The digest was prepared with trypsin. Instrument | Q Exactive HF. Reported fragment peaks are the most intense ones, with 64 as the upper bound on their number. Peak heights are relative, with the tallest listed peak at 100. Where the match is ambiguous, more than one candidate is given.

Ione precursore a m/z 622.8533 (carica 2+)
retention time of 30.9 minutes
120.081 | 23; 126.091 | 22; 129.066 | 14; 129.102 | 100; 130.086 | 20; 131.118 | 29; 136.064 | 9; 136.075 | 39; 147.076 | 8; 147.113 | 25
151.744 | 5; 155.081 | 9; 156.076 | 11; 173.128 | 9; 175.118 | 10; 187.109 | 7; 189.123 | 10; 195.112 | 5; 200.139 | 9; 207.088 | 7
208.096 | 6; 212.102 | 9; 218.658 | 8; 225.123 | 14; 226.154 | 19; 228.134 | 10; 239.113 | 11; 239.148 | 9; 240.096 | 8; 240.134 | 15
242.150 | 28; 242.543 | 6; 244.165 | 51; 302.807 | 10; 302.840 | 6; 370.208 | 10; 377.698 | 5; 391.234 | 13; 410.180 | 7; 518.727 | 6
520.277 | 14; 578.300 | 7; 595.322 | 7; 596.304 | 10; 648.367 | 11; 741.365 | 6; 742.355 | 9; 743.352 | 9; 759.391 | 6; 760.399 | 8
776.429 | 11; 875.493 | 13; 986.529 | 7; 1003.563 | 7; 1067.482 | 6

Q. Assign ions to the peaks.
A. 147.113: y1 +K; 244.165: y2 +P; 391.234: y3 +F; 520.277: y4 +E; 648.367: y5 +K; 776.429: y6 +Q; 875.493: y7 +V; 1003.563: y8 +Q; 242.150: b2 +IQ; 370.208: b3 +Q; 129.102: y1-H2O; 130.086: y1-NH3; 226.154: y2-H2O; 986.529: y8-NH3; 225.123: b2-NH3; 120.081: F immonium

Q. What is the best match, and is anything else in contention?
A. IQQVQKEFPK
Conf.: confident

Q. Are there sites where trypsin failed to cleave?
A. Total missed: 1 (after K6).

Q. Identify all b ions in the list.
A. b2 and b3.

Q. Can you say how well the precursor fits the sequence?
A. The error is -0.3 ppm relative to the theoretical m/z of 622.8535.